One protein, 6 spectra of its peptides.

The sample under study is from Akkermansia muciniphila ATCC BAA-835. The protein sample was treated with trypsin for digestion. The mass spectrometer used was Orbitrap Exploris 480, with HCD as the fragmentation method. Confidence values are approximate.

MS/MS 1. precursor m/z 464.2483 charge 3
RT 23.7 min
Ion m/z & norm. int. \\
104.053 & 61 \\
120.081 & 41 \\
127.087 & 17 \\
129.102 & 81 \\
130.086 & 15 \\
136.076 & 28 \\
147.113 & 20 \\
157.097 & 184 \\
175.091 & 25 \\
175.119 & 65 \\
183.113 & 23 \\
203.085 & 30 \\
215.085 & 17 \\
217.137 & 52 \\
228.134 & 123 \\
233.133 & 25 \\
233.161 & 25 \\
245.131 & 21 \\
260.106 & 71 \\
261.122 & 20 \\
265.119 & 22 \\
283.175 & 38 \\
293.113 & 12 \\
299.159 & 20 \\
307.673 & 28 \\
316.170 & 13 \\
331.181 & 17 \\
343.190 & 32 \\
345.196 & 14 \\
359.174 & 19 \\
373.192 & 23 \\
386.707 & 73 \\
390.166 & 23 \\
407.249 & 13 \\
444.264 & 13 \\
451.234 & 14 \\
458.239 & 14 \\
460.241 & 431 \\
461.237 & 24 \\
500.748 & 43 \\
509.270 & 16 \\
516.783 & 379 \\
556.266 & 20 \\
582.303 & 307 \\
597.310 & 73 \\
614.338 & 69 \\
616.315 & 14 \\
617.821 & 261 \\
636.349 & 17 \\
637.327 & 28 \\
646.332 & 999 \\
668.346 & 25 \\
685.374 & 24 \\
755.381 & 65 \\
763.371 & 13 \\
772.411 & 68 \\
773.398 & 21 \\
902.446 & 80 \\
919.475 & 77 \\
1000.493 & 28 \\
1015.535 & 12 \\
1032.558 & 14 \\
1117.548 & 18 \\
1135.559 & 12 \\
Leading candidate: VGAMIFSAPGRER
Estimated confidence: confident, 99%
Peak labels:
y1 +R	175.119
y5	614.338
y5++	307.673
y6 +A	685.374
y6++	343.190
y7 +S	772.411
y7++	386.707
y8 +F	919.475
y8++	460.241
y9 +I	1032.558
y9++	516.783
y10++ +M	582.303
y11++ +A	617.821
y12++ +G	646.332
b2 +VG	157.097
b3 +A	228.134
b4 +M	359.174
y5-NH3	597.310
y5-NH3++	299.159
y6-NH3	668.346
y7-NH3	755.381
y8-NH3	902.446
y8-H2O++	451.234
y9-NH3	1015.535
y12-H2O++	637.327
a2	129.102
a4	331.181
prec-H2O+++	458.239
AM-CO internal	175.091
AM internal	203.085
MI-CO internal	217.137
MI internal	245.131
GAM internal	260.106
AMI internal	316.170
GAMI internal	373.192
M immonium	104.053
F immonium	120.081

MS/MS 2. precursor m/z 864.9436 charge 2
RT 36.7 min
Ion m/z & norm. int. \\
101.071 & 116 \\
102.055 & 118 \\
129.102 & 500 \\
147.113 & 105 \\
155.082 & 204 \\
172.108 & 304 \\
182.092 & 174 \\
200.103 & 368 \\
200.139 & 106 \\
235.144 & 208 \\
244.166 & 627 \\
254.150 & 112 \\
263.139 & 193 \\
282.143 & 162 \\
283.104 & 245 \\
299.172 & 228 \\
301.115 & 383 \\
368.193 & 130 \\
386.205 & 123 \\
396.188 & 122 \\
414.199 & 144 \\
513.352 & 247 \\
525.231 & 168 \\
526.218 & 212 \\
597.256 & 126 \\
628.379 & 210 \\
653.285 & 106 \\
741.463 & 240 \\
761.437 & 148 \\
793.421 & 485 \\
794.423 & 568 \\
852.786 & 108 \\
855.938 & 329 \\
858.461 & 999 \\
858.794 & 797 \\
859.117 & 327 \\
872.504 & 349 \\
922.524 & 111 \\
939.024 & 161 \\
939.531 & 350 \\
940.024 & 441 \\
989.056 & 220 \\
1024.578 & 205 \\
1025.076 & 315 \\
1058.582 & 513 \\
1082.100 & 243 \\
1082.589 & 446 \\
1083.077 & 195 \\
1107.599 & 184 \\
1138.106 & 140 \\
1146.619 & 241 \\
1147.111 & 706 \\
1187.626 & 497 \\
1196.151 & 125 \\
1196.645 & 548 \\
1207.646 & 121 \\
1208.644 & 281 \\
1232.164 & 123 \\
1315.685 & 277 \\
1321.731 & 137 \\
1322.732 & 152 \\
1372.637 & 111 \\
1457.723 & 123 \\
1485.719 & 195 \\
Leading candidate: EGNLQEWMIDRIPK
Estimated confidence: confident, 99%
Peak labels:
y1 +K	147.113
y2 +P	244.166
y4 +RI	513.352
y5 +D	628.379
y6 +I	741.463
y7 +M	872.504
y8 +W	1058.582
y9 +E	1187.626
y10 +Q	1315.685
b3 +EGN	301.115
b4 +L	414.199
b11	1372.637
b12 +I	1485.719
y1-H2O	129.102
b3-H2O	283.104
b4-H2O	396.188
b5-NH3	525.231
b6-H2O	653.285
a1	102.055
a4	386.205
a12	1457.723
prec-H2O++	855.938
Q immonium	101.071

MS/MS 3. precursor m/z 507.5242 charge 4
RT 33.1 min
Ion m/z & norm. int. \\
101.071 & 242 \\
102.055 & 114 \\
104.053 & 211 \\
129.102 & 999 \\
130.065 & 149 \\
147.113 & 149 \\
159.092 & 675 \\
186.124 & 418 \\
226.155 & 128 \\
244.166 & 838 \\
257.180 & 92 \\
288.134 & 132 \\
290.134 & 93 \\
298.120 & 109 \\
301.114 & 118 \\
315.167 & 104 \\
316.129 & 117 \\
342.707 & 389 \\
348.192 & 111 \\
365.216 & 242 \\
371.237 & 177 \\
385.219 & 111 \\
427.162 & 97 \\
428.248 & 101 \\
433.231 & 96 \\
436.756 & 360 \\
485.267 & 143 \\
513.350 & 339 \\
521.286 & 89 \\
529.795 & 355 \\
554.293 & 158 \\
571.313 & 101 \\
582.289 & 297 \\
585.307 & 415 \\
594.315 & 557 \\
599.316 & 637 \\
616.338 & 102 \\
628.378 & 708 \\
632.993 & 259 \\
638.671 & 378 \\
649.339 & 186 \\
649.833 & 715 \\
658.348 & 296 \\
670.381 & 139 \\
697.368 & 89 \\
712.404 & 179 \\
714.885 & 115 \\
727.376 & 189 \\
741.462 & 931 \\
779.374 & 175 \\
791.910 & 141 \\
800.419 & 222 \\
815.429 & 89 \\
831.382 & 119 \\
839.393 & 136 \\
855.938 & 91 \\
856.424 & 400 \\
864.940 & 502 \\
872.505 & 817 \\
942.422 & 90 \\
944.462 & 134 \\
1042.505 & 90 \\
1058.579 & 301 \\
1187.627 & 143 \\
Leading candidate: IGKEGNLQEWMIDRIPK
Estimated confidence: confident, 99%
Peak labels:
y1 +K	147.113
y2 +P	244.166
y4 +RI	513.350
y4++	257.180
y5 +D	628.378
y6 +I	741.462
y6++	371.237
y7 +M	872.505
y7++	436.756
y8 +W	1058.579
y8++	529.795
y9 +E	1187.627
y9++	594.315
y10++ +Q	658.348
y11++ +L	714.885
y13++ +GN	800.419
y14++ +E	864.940
y16+++ +GK	638.671
b4	428.248
b5 +G	485.267
b6 +N	599.316
b7 +L	712.404
y1-H2O	129.102
y2-H2O	226.155
y8-NH3++	521.286
y9-H2O++	585.307
y10-H2O++	649.339
y10-NH3++	649.833
y13-NH3++	791.910
y14-H2O++	855.938
y14-NH3++	856.424
b6-NH3	582.289
b7-NH3++	348.192
GK internal	186.124
EW-CO internal	288.134
EW-H2O internal	298.120
EGN internal	301.114
GKE internal	315.167
EW internal	316.129
IDR internal	385.219
Q immonium	101.071
E immonium	102.055
M immonium	104.053
W immonium	159.092

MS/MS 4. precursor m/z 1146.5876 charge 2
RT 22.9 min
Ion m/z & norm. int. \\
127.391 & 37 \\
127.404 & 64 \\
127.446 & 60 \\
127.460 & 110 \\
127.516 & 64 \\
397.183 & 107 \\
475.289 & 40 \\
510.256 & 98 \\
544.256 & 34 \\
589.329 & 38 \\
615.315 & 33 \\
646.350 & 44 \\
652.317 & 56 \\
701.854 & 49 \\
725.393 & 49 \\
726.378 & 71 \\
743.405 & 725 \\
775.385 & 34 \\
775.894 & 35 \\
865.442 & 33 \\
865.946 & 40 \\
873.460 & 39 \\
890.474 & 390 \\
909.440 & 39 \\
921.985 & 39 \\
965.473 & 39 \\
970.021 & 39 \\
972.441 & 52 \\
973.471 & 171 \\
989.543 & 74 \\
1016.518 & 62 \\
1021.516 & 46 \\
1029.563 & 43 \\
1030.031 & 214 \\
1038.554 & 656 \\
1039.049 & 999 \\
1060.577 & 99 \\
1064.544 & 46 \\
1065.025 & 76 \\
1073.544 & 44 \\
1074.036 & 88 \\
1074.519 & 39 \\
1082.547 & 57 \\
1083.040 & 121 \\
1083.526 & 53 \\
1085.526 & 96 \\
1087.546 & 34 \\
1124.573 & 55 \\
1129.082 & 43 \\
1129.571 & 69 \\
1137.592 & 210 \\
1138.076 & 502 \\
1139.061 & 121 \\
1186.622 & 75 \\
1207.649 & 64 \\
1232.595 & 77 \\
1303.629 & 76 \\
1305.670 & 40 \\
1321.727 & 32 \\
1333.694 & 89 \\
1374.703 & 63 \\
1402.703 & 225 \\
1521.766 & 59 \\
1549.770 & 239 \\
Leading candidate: TDHRHTSHLFAVFPGNQISK
Estimated confidence: confident, 99%
Peak labels:
y4	475.289
y5 +N	589.329
y6 +G	646.350
y7 +P	743.405
y8 +F	890.474
y9 +V	989.543
y10 +A	1060.577
y11 +F	1207.649
y17++	970.021
y18++ +H	1038.554
b8	972.441
b9 +L	1085.526
b10 +F	1232.595
b11 +A	1303.629
b11++	652.317
b12 +V	1402.703
b12++	701.854
b13 +F	1549.770
b13++	775.385
b16++ +PGN	909.440
b17++ +Q	973.471
b19++ +IS	1073.544
y7-H2O	725.393
y7-NH3	726.378
y19-NH3++	1087.546
b18-NH3++	1021.516
b19-NH3++	1065.025
a12	1374.703
a13	1521.766
prec-H2O++	1137.592
prec-NH3++	1138.076
PGNQ internal	397.183
y18++ isotope	1039.049

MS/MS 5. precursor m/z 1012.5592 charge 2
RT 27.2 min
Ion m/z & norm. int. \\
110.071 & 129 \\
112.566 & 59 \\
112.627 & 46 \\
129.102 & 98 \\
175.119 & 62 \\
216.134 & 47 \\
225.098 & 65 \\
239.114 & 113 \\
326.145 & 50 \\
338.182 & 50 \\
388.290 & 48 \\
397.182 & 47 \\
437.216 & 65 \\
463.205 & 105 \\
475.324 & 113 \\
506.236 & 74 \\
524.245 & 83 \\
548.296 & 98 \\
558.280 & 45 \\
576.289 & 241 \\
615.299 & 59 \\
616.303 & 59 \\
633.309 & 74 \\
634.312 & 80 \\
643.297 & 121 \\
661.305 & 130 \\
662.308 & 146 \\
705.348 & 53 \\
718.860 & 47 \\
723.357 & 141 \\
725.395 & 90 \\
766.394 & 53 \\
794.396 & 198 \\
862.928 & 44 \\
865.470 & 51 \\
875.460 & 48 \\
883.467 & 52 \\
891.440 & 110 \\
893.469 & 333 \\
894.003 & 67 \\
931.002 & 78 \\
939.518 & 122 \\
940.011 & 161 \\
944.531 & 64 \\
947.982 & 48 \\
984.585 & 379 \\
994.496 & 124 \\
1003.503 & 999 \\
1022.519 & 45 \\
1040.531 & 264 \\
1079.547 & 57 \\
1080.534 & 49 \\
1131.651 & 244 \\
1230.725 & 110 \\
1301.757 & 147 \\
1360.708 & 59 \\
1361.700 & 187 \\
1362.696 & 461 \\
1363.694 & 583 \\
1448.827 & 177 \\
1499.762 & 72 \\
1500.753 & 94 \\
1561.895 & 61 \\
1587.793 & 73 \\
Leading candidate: HTSHLFAVFPGNQISKLK
Estimated confidence: confident, 99%
Peak labels:
y3 +KLK	388.290
y4 +S	475.324
y9	984.585
y10 +F	1131.651
y11 +V	1230.725
y12 +A	1301.757
y13 +F	1448.827
b2 +HT	239.114
b3 +S	326.145
b4 +H	463.205
b5 +L	576.289
b6 +F	723.357
b7 +A	794.396
b8 +V	893.469
b9 +F	1040.531
b13++	718.860
y1-H2O	129.102
b5-H2O	558.280
b6-H2O	705.348
b8-H2O	875.460
b9-H2O	1022.519
b14-H2O++	766.394
a5	548.296
a8	865.470
SK internal	216.134
SH internal	225.098
SHL internal	338.182
PGNQ internal	397.182
H immonium	110.071

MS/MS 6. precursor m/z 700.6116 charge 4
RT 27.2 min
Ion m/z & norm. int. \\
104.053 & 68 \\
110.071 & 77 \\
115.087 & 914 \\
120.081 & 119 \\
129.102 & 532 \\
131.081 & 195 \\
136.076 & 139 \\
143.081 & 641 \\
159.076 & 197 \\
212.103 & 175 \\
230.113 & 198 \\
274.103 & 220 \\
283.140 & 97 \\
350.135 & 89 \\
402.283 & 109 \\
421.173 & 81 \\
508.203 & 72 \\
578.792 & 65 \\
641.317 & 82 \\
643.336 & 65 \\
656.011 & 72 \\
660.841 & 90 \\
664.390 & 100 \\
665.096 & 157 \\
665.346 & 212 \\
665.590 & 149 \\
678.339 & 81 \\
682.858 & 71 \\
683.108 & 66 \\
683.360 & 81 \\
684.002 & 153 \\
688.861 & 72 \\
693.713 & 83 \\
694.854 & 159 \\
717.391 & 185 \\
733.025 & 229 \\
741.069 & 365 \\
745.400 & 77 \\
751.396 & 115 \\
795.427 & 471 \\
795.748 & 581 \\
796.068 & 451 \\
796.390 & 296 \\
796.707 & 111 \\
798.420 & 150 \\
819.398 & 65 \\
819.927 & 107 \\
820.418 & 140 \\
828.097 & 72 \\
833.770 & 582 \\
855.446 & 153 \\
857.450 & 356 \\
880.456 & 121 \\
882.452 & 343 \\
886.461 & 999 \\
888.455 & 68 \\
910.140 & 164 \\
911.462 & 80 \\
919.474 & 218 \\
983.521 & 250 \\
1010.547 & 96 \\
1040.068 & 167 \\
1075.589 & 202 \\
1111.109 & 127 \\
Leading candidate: AASADYAALKQAHISQYKSMFDRVK
Estimated confidence: confident, 99%
Peak labels:
y3 +RVK	402.283
y5 +FD	664.390
y6 +M	795.427
y7 +S	882.452
y8 +K	1010.547
y11++ +SQY	694.854
y12++ +I	751.396
y13++ +H	819.927
y14++ +A	855.446
y15++ +Q	919.474
y16++ +K	983.521
y16+++	656.011
y17++ +L	1040.068
y17+++	693.713
y18++ +A	1075.589
y18+++	717.391
y19++ +A	1111.109
y19+++	741.069
y21+++ +DY	833.770
y22+++ +A	857.450
y22++++	643.336
y23+++ +S	886.461
y23++++	665.096
y24+++ +A	910.140
y24++++	682.858
b2 +AA	143.081
b3 +S	230.113
y1-H2O	129.102
y9-NH3++	578.792
b3-H2O	212.103
b4-H2O	283.140
b13-NH3++	641.317
a2	115.087
AS-CO internal	131.081
AS internal	159.076
SAD internal	274.103
ADY internal	350.135
ADYA internal	421.173
M immonium	104.053
H immonium	110.071
F immonium	120.081
Y immonium	136.076
y23++++ isotope	665.346
y24++++ isotope	683.108
y24++++ 2nd isotope	683.360

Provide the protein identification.
Glycosyl hydrolase (Amuc_1120, B2UR61).

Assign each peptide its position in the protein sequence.
VGAMIFSAPGRER (75-87), AASADYAALKQAHISQYKSMFDRVK (286-310), IGKEGNLQEWMIDRIPK (592-608), EGNLQEWMIDRIPK (595-608), TDHRHTSHLFAVFPGNQISK (609-628), HTSHLFAVFPGNQISKLK (613-630).

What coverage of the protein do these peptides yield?
Sequence coverage: 77/796 residues, 10%.